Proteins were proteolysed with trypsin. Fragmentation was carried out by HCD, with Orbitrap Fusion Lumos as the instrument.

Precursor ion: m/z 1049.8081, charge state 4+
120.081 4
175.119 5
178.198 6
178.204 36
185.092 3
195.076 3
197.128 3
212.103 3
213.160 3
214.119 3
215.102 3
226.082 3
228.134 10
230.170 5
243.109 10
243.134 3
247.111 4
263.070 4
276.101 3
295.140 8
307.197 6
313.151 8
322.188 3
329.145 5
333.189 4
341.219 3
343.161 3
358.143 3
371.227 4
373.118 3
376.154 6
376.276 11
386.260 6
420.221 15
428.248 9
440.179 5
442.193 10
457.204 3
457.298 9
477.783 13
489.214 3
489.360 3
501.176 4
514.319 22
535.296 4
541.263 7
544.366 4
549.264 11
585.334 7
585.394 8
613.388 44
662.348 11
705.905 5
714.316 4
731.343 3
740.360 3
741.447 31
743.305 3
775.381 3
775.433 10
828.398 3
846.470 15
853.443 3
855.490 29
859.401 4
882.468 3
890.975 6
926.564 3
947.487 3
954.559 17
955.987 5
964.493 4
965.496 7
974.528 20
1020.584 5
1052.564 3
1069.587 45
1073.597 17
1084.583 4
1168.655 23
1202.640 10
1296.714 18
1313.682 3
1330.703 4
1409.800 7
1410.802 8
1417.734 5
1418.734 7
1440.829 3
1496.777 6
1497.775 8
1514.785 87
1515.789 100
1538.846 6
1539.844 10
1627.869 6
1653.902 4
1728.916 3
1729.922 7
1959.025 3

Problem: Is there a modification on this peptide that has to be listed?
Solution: Yes. Mods: a TMT 6/10/11-plex tag on the N-terminus and oxidation on M16.

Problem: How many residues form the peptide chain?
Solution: A total of 37 residues.

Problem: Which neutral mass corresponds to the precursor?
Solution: Taking the proton mass 1.00728 off the m/z and then multiplying by 4 gives 4195.203 Da.

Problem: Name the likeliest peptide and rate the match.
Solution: (+229.16)-GVAGVQNVDVQLENQM(+15.99)VLVQTTLPSQEVQALLESTGR
Reliability: 99%

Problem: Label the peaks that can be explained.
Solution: 175.119 is y1 +R, 333.189 is y3 +TG, 420.221 is y4 +S, 549.264 is y5 +E, 662.348 is y6 +L, 775.433 is y7 +L, 846.470 is y8 +A, 974.528 is y9 +Q, 1073.597 is y10 +V, 1202.640 is y11 +E, 1330.703 is y12 +Q, 1417.734 is y13 +S, 1514.785 is y14 +P, 1627.869 is y15 +L, 1728.916 is y16 +T, 386.260 is b2 +(+229.16)-GV, 457.298 is b3 +A, 514.319 is b4 +G, 613.388 is b5 +V, 741.447 is b6 +Q, 855.490 is b7 +N, 954.559 is b8 +V, 1069.587 is b9 +D, 1168.655 is b10 +V, 1296.714 is b11 +Q, 1409.800 is b12 +L, 1538.846 is b13 +E, 1313.682 is y12-NH3, 1496.777 is y14-H2O, 1052.564 is b9-NH3, 585.394 is a5, 926.564 is a8, 185.092 is internal PS, 213.160 is internal VL, 214.119 is internal NV, 215.102 is internal VD, 228.134 is internal VQ, 243.109 is internal QN, 243.134 is internal LE, 247.111 is internal M(+15.99)V, 276.101 is internal QM(+15.99), 295.140 is internal PSQ-H2O, 313.151 is internal PSQ, 329.145 is internal NVD, 341.219 is internal VQL, 343.161 is internal DVQ, 442.193 is internal PSQE, 457.204 is internal QNVD, 489.214 is internal NQM(+15.99)V, 541.263 is internal PSQEV, 230.170 is cleaved tag, 1410.802 is b12+i, 1418.734 is y13+i, 1497.775 is y14-H2O+i, 1515.789 is y14+i, 1539.844 is b13+i

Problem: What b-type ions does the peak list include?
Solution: b2, b3, b4, b5, b6, b7, b8, b9, b10, b11, b12 and b13.

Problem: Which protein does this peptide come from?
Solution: Copper chaperone for superoxide dismutase (Ccs, Q9WU84), residues 35 to 71.

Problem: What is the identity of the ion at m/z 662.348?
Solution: It is y6 at m/z 662.348: the last 6 residues (LESTGR), charge 1+.